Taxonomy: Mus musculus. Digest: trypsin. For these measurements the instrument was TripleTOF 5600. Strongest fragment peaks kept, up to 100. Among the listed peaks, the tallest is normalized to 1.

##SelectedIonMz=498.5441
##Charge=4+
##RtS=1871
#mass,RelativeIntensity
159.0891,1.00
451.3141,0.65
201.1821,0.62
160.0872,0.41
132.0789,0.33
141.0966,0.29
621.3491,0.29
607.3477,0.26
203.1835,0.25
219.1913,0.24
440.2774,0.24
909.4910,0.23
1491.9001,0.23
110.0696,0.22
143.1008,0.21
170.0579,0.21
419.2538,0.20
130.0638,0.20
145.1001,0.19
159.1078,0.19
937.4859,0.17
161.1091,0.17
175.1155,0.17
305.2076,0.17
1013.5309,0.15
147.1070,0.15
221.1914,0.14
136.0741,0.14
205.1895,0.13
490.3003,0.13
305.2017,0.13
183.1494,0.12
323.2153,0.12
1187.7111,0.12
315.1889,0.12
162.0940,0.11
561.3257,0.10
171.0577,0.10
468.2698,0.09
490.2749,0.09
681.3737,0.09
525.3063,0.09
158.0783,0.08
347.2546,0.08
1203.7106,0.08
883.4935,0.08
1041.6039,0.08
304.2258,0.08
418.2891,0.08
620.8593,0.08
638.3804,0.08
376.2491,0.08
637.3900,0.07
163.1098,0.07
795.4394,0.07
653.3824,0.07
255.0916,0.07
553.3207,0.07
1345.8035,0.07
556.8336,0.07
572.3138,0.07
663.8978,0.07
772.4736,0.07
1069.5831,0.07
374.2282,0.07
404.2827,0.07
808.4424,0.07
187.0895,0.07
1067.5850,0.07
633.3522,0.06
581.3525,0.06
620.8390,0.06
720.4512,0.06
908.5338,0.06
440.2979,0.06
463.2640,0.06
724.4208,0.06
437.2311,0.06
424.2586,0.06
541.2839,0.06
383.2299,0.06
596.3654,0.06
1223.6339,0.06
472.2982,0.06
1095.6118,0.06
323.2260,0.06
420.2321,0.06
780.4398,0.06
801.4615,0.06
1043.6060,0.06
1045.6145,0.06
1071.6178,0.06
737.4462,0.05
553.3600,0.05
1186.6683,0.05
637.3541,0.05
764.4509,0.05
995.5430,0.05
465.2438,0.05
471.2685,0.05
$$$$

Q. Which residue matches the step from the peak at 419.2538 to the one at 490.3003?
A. The observed gap, 71.0465, agrees with the residue mass of alanine (A), 71.0371.

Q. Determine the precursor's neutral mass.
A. Subtract 1.00728 from the m/z and multiply the result by 4: 1990.147 Da.

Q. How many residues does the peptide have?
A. 12 residues long.

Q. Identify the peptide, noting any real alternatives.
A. (itraq8)-NAAQRPLGELWK(itraq8), probability 0.99

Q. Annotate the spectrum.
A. {"imm(W)": 159.09, "y1": 451.31, "b9++": 621.35, "b1": 419.25, "b2": 490.30, "b3": 561.33, "y2": 637.39, "b8++": 556.83, "b6-NH3++": 463.26, "b8-NH3": 1095.61}

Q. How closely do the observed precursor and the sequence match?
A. From the calculated m/z, 498.5466, an error of -5.0 ppm follows.